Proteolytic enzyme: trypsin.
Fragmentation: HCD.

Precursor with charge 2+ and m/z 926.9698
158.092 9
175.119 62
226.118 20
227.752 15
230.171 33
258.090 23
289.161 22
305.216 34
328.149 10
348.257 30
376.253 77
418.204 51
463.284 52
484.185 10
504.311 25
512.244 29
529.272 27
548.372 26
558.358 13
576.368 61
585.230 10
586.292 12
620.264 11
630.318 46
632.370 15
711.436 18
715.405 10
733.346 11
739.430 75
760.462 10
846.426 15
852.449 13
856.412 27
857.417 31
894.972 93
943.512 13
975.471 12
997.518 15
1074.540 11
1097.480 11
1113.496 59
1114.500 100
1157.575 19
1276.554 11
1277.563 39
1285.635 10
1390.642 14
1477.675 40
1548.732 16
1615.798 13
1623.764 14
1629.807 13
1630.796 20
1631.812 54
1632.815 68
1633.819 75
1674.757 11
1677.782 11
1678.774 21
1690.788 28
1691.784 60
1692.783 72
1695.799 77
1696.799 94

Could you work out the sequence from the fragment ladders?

The 2+ precursor ion, m/z 926.9698, has neutral mass 1851.925 Da.

With water plus a proton (19.018) as the starting point, the y ladder from the C-terminus reads:
y1 175.119: +156.101 = R
y2 289.161: +114.042 = N
y3 418.204: +129.043 = E
y5 620.264: +202.060 = a gap that may be A + M, or D + S (this step gives no order)
y6 733.346: +113.082 = L/I
y7 846.426: +113.080 = L/I
y8 975.471: +129.045 = E
y9 1074.540: +99.069 = V
Remaining mass between the last y ion and MH+: 778.39 = unidentified residues

For the b series, read from the N-terminus and start from a proton (1.007):
b1 376.253: +375.246 = A with the terminal +304.21
b2 504.311: +128.058 = Q
b3 632.370: +128.059 = Q

b 632.370 plus y 1074.540 differs from the neutral mass plus two protons by 147.03 = M(+15.99)

Combined: [TMTpro]-AQQM[Oxidation]VELL{202.060}ENR. These steps give only the mass of each gap. L stands for leucine or isoleucine, which have the same mass.

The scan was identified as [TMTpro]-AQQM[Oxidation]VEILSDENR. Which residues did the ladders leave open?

- SD: calculated 202.059, observed 202.060
Peptide mass: 1851.932 Da (calculated).

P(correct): 0.99
Fragment ions: y1+ = 175.12, y2+ = 289.16, y3+ = 418.20, y5+ = 620.26, y6+ = 733.35, y7+ = 846.43, y8+ = 975.47, y9+ = 1074.54, b1+ = 376.25, b2+ = 504.31, b3+ = 632.37, y1-NH3+ = 158.09, y10-CH4SO+ = 1157.58, y11-CH4SO+ = 1285.64, b4-CH4SO+ = 715.41, b6-CH4SO+ = 943.51, a1+ = 348.26, precursor-CH4SO++ = 894.97, intact tag = 305.22
Likely interfering peptide: [TMTpro]-ASLYPC[Carbamidomethyl]PETPQER (2+, m/z 926.47): b2+ = 463.28, y4+ = 529.27, b3+ = 576.37, y5+ = 630.32, b4+ = 739.43, y7+ = 856.41, y9+ = 1113.50, y10+ = 1276.55